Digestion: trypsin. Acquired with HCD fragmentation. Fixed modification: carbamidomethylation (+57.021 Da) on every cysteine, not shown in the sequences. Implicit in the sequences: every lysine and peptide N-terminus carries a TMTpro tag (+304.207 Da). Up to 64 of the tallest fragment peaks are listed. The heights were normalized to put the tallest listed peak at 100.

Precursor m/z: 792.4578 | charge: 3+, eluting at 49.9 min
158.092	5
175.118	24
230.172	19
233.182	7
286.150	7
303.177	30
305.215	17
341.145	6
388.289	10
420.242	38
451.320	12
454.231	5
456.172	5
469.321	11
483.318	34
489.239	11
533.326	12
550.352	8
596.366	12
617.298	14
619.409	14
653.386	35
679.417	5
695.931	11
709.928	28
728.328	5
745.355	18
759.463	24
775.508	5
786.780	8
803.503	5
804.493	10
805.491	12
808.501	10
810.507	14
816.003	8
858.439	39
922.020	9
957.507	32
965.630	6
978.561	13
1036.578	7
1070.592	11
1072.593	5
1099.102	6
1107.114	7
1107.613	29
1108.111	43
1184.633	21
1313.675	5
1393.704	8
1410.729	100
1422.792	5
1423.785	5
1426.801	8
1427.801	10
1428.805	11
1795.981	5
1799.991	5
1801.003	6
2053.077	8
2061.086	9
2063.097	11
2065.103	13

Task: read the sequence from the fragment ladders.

For the precursor at m/z 792.4578 in charge state 3+, the neutral mass is 2374.352 Da.

Reading the y ions from the C-terminus, with water plus a proton (19.018) as the start:
y1 175.118: +156.100 = R
y2 303.177: +128.059 = Q
y 489.239: +186.062 = tentatively W, or A + D, or E + G, order unknown
y 617.298: +128.059 = Q
y 745.355: +128.057 = Q
y 858.439: +113.084 = L/I
y 957.507: +99.068 = V
y 1070.592: +113.085 = L/I
y 1184.633: +114.041 = N
y 1313.675: +129.042 = E
y 1410.729: +97.054 = P
How far from the last y ion to MH+? 964.63 = a gap, not read here

The b ions, taken from the N-terminus, build up from a proton (1.007):
b1 420.242: +419.235 = D with the terminal +304.21
b2 533.326: +113.084 = L/I
b3 965.630: +432.304 = K(+304.21)

That gives DLKPENLVLQQ<186.062>QR; these steps do not settle the rest. L stands for leucine or isoleucine, which have the same mass.

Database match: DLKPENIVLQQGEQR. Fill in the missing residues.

The gap of 186.062 is GE, calculated 186.064.
Its calculated mass is 2374.347 Da, and the precursor gives 2374.352.

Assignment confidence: near certain, 99%
Assignments: y12 at 1410.729, y7 at 858.439, b1 at 420.242, b6++ at 653.386, b3++ at 483.318, y8 at 957.507, y2 at 303.177, b7++ at 709.928, b8++ at 759.463, y1 at 175.118, y10 at 1184.633, y6 at 745.355, cleaved tag at 305.215, y5 at 617.298, y14++ at 978.561, b2 at 533.326, b5++ at 596.366, y9 at 1070.592, y4 at 489.239, y13++ at 922.020, precursor-NH3+++ at 786.780, b9++ at 816.003, y12-NH3 at 1393.704, y2-NH3 at 286.150, b3 at 965.630, int PEN at 341.145, y11 at 1313.675, int PENI at 454.231, y6-NH3 at 728.328, y1-NH3 at 158.092